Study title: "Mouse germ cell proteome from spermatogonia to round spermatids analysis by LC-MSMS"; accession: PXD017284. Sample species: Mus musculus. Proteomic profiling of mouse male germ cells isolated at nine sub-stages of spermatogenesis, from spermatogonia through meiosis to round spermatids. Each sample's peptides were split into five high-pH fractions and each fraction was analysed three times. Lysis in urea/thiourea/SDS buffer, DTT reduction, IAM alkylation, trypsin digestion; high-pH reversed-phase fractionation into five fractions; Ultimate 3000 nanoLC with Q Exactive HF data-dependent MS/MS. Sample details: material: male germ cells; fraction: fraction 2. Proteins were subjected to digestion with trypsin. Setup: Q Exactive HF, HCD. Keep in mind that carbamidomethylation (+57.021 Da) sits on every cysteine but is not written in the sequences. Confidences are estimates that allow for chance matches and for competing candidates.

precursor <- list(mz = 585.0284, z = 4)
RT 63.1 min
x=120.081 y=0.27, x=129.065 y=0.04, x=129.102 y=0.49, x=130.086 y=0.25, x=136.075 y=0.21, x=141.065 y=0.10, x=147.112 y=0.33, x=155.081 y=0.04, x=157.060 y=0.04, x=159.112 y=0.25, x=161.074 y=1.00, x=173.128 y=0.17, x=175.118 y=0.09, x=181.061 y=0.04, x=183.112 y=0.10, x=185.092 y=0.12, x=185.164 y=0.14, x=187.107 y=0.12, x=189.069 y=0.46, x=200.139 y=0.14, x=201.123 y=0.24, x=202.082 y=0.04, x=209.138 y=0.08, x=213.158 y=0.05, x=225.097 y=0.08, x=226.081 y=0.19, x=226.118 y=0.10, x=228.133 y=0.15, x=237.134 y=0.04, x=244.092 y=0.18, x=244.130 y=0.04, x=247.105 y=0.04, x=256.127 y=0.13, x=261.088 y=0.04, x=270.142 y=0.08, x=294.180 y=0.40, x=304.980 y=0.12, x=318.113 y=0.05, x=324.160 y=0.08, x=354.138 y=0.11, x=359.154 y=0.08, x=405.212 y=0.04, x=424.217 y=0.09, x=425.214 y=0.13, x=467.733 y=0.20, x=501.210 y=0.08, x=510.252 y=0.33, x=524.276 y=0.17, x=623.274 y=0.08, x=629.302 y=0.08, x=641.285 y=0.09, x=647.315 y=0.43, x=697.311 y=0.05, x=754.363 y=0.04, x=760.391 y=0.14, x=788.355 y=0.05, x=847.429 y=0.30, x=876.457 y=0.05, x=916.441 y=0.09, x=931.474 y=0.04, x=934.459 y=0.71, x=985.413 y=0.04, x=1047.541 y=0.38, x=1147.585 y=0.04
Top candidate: GMENLDKDNSSVLSSIHSEFK (0.99)
Calculated mass: 2336.0954 Da; Mass error: -4.7 ppm; Explained intensity: 84%; Protein match: Gene model 773, (NCBI) (Gm773, Q3TML4); Residues: 173-193; Species: Mus musculus; Precursor neutral mass: 2336.084 Da; Stretches of unproven order: G1-M2, N4-K7, D8-V12, S18-E19
Fragment matches: {"F immonium": 120.081, "y1-18": 129.102, "y1-17": 130.086, "y1": 147.112, "internal SV-28": 159.112, "a2": 161.074, "internal LS-28": 173.128, "internal LS-18": 183.112, "internal VL-28": 185.164, "internal SV": 187.107, "b2": 189.069, "internal NL-28": 200.139, "internal LS": 201.123, "internal NS": 202.082, "internal VL": 213.158, "internal HS": 225.097, "internal EN-18": 226.081, "internal NL": 228.133, "internal EN": 244.092, "internal DK": 244.130, "internal ME": 261.088, "y2": 294.180, "b3": 318.113, "y5(2+)": 324.160, "internal HSE": 354.138, "internal DKD": 359.154, "y3-18": 405.212, "y7(2+)": 424.217, "internal SSIH": 425.214, "y8(2+)": 467.733, "internal HSEF": 501.210, "y4": 510.252, "y9(2+)": 524.276, "y5-18": 629.302, "y5": 647.315, "y6": 760.391, "b7": 788.355, "y7": 847.429, "y8-18": 916.441, "y8": 934.459, "y9": 1047.541}